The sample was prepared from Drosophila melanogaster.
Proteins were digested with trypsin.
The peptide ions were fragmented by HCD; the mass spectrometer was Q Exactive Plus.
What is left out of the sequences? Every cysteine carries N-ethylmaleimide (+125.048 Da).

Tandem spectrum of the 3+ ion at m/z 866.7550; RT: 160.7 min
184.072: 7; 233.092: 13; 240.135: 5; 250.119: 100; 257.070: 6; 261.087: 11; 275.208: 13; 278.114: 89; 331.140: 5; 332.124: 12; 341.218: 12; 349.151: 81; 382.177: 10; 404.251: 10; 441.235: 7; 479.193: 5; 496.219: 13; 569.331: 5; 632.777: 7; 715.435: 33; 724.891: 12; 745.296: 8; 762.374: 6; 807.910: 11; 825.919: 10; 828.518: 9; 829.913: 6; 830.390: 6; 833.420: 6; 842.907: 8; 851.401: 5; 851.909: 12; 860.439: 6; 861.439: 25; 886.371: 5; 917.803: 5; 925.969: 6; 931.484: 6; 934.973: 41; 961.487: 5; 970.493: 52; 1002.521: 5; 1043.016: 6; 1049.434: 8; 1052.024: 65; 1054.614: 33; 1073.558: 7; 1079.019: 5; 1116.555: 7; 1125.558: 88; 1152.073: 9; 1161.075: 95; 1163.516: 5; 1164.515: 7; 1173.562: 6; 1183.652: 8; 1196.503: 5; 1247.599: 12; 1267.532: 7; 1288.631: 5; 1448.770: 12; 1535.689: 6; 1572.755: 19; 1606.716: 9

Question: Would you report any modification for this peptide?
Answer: No, none.

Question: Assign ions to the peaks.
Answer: 275.21 y2 +KK, 404.25 y3 +E, 715.44 y6 +PTI, 828.52 y7 +L, 1054.61 y9 +PE, 1183.65 y10 +E, 1448.77 y12 +HQ, 724.89 y12 2+, 861.44 y15 2+ +GTD, 934.97 y16 2+ +F, 970.49 y17 2+ +A, 1052.02 y18 2+ +Y, 1125.56 y19 2+ +F, 1161.08 y20 2+ +A, 278.11 b2 +NY, 349.15 b3 +A, 496.22 b4 +F, 925.97 y16-H2O 2+, 961.49 y17-H2O 2+, 1043.02 y18-H2O 2+, 1116.56 y19-H2O 2+, 1152.07 y20-H2O 2+, 261.09 b2-NH3, 331.14 b3-H2O, 332.12 b3-NH3, 479.19 b4-NH3, 250.12 a2, 382.18 internal-YAF, 441.24 internal-ELPT, 569.33 internal-PTIEK

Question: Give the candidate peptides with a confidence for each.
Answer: NYAFYAFGTDHQEPELPTIEKK (99%)

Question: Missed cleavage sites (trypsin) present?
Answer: The number of missed sites is 1: after K21.

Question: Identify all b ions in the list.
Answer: b2, b3 and b4.

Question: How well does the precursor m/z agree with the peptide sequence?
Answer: From the calculated m/z, 866.7552, an error of -0.2 ppm follows.